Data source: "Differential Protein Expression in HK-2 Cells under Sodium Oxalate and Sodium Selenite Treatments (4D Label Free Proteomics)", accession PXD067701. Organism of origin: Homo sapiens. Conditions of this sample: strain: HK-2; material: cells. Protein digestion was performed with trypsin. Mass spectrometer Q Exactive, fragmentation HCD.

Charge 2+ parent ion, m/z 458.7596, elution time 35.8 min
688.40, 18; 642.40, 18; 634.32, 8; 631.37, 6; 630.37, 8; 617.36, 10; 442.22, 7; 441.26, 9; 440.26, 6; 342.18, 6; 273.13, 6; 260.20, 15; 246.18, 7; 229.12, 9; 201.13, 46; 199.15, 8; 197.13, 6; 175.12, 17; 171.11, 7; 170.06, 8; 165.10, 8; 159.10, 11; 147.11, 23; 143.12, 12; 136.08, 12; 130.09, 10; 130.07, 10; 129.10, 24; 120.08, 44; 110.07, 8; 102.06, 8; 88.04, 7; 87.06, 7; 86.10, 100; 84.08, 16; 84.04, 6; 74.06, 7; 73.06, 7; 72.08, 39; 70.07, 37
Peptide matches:
- DIAEELVK, likely, 80%
- DAIEELVK, unlikely, 10%
The fragments do not clearly separate these candidates.
Fragment annotation, assuming the first: Imm-V = 72.08, Imm-E-H2O = 84.04, Imm-K-NH3 = 84.08, Imm-L/I = 86.10, a1 = 88.04, Imm-E = 102.06, y1-H2O = 129.10, y1-NH3 = 130.09, y1 = 147.11, a2 = 201.13, b2 = 229.12, y2 = 246.18, y5 = 617.36, y6 = 688.40